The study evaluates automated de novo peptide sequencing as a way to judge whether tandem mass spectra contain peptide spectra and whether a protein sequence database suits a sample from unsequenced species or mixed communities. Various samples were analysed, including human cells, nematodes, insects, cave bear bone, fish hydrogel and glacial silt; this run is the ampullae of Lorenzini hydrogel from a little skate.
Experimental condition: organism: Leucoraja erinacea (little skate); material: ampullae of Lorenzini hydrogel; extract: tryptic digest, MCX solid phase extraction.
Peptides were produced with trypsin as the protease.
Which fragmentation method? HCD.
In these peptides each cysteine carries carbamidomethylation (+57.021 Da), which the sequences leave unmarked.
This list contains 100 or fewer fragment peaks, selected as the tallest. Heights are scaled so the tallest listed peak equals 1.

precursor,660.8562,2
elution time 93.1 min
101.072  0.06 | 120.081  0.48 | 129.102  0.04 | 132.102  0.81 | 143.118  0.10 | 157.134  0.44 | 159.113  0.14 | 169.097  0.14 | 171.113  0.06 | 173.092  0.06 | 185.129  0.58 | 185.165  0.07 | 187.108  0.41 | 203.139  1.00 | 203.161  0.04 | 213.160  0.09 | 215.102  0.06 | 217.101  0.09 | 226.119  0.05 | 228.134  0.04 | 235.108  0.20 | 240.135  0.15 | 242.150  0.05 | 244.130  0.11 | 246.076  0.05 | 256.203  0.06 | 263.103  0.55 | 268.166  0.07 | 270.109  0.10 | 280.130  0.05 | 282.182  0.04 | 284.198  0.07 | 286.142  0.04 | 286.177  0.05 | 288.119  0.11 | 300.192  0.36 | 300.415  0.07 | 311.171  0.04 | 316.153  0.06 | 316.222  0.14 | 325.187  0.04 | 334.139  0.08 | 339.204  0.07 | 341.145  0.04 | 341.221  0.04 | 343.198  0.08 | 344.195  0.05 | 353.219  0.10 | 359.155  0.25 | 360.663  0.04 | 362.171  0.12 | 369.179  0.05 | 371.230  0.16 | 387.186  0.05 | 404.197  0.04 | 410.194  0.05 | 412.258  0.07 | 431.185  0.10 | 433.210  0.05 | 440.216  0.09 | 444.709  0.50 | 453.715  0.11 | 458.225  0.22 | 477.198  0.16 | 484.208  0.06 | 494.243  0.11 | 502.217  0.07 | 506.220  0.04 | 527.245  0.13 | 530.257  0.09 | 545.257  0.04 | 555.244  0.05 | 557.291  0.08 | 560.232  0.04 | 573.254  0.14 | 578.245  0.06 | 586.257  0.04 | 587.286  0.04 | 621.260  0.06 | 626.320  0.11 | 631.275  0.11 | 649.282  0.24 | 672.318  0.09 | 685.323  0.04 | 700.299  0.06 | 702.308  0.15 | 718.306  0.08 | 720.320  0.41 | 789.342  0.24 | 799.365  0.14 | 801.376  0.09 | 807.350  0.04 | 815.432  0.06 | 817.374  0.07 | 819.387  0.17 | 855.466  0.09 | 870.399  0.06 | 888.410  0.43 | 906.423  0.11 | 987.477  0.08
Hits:
1. FDVDTAAVSVLAL [99%]
PTMs: none; Calculated mass: 1319.6973 Da; Precursor mass error: +0.4 ppm; Share of listed intensity explained: 56%; Bond coverage: 11 of 12; Precursor neutral mass: 1319.698 Da; Termini: one end was not made by the enzyme
Annotated peaks: imm. F 120.081, y1 132.102, y2-H2O 185.129, y2 203.139, TAA-H2O internal 226.119, a2 235.108, AAV internal 242.150, TAA internal 244.130, b2 263.103, VSV-H2O internal 268.166, DTA-H2O internal 270.109, SVL-H2O internal 282.182, VLA internal 284.198, VSV internal 286.177, DTA internal 288.119, SVL internal 300.192, VDT internal 316.153, y3 316.222, TAAV internal 343.198, DTAA internal 359.155, b3 362.171, SVLA internal 371.230, VDTA internal 387.186, b4 477.198, b5-H2O 560.232, b5 578.245, b6-H2O 631.275, b6 649.282, b7-H2O 702.308, b7 720.320, b8-H2O 801.376, b8 819.387, b9-H2O 888.410, b9 906.423, b10-H2O 987.477